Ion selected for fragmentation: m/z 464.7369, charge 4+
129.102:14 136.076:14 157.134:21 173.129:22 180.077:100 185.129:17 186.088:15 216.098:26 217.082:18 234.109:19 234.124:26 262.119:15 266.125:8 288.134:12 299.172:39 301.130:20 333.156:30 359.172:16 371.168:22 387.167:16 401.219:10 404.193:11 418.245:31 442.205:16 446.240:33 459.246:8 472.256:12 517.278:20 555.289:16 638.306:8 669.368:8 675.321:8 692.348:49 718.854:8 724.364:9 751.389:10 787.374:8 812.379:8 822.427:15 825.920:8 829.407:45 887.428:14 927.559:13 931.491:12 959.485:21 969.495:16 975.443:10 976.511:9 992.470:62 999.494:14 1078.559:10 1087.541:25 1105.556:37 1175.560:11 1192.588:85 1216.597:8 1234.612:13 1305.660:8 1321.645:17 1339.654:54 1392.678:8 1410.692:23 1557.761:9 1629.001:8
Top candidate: LANFAFSIYHHLAHQS 99%
Modifications: none; Theoretical neutral mass: 1854.9166 Da; Matched intensity: 67%; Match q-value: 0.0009; Protein: Alpha-1-antiproteinase (SERPINA1, P34955); Protein positions: 52-67; Precursor neutral mass: 1854.918 Da
Peak labels:
m/z 136.076: imm. Y
m/z 157.134: a(2)
m/z 185.129: b(2)
m/z 186.088: y(3)++
m/z 216.098: y(2)-H2O
m/z 217.082: y(2)-NH3
m/z 234.109: y(2)
m/z 234.124: int. NF-CO
m/z 262.119: int. NF
m/z 266.125: int. HQ
m/z 299.172: b(3)
m/z 301.130: int. YH
m/z 333.156: int. ANF
m/z 371.168: y(3)
m/z 404.193: int. ANFA
m/z 418.245: a(4)
m/z 442.205: y(4)
m/z 446.240: b(4)
m/z 459.246: int. HHLA
m/z 517.278: b(5)
m/z 555.289: y(5)
m/z 675.321: y(6)-NH3
m/z 692.348: y(6)
m/z 812.379: y(7)-NH3
m/z 829.407: y(7)
m/z 975.443: y(8)-NH3
m/z 992.470: y(8)
m/z 1087.541: y(9)-H2O
m/z 1105.556: y(9)
m/z 1175.560: y(10)-NH3
m/z 1192.588: y(10)
m/z 1321.645: y(11)-H2O
m/z 1339.654: y(11)
m/z 1392.678: y(12)-H2O
m/z 1410.692: y(12)
m/z 1557.761: y(13)

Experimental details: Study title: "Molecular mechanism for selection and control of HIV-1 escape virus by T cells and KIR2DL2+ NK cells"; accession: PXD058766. The study's record names Homo sapiens and Human immunodeficiency virus 1. Sample conditions: strain: CD4.221-C*12:02; material: B lymphoblastoid cells; treatment: HIV-1 NL4-3 PolV472A infection; genotype: virus Pol V472A mutant; time: 3 days post infection; extract: HLA class I peptides (W6/32 immunoprecipitation); fraction: even fraction pool. No protease step here; the peptides were measured undigested. Measurements were performed with Q Exactive HF as the instrument.